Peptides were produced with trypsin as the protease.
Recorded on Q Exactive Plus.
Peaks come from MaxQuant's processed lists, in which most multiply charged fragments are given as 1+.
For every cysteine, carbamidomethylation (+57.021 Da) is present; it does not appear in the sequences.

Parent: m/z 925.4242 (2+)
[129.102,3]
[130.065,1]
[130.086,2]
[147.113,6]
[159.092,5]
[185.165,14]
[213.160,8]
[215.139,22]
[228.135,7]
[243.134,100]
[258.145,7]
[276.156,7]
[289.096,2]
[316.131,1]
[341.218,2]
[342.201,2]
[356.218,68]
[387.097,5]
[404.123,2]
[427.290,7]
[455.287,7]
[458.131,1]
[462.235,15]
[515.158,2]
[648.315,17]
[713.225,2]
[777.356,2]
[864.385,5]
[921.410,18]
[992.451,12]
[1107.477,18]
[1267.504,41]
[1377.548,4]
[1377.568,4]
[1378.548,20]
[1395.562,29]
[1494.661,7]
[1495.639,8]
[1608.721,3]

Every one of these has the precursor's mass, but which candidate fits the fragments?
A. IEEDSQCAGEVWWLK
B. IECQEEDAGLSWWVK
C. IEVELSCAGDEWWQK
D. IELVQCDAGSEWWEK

IELVQCDAGSEWWEK, choice D. The counts of b and y ions that match are 2 for A, 2 for B, 3 for C and 14 for D.

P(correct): 99%
Matched peaks:
y(1): 147.11
y(2): 276.16
y(3): 462.24
y(4): 648.32
y(5): 777.36
y(6): 864.39
y(7): 921.41
y(8): 992.45
y(9): 1107.48
y(10): 1267.50
y(11): 1395.56
b(2): 243.13
b(3): 356.22
b(4): 455.29
y(1)-H2O: 129.10
y(1)-NH3: 130.09
y(2)-H2O: 258.15
y(11)-H2O: 1377.55
y(11)-NH3: 1378.55
a(2): 215.14
a(4): 427.29
LV-CO internal: 185.17
LV internal: 213.16
VQ internal: 228.14
QC internal: 289.10
EW internal: 316.13
LVQ internal: 341.22
ELV internal: 342.20
QCD internal: 404.12
imm W: 159.09